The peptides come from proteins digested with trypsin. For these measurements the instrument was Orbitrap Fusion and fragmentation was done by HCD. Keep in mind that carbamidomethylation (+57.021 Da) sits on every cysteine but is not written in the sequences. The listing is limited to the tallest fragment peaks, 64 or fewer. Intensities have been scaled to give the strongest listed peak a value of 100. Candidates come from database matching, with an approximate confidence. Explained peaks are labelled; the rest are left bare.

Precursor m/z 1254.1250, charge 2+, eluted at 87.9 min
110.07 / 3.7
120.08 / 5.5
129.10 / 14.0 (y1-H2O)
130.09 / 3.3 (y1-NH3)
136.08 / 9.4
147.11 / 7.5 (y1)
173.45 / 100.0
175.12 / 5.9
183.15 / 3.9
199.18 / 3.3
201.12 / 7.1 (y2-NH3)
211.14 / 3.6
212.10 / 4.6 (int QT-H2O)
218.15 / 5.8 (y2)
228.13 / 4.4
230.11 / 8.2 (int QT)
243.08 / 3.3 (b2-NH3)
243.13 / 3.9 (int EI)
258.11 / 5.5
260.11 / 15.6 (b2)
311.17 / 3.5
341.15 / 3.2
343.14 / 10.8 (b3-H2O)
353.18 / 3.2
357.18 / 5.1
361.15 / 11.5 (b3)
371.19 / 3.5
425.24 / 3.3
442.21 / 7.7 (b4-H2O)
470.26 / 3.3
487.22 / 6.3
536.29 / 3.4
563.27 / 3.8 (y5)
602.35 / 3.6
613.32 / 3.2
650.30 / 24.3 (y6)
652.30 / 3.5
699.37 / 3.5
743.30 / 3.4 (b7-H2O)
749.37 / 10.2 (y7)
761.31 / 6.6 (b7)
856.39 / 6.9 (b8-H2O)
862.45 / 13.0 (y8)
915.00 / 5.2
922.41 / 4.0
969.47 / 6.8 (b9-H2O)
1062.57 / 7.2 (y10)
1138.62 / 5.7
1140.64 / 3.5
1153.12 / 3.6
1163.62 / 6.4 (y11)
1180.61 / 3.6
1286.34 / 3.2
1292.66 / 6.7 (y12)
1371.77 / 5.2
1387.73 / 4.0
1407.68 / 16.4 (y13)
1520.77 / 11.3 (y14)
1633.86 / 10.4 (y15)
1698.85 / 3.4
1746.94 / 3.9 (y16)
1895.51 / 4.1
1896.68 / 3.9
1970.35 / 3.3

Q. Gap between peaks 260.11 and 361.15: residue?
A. The observed gap, 101.04, agrees with the residue mass of threonine (T), 101.05.

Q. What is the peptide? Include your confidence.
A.
1. MQTVGDEILLDETSLLVSETDAK	very high

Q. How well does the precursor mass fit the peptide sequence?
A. By calculation the m/z is 1254.1253, which means an error of -0.2 ppm.

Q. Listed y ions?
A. y1, y2, y5, y6, y7, y8, y10, y11, y12, y13, y14, y15 and y16.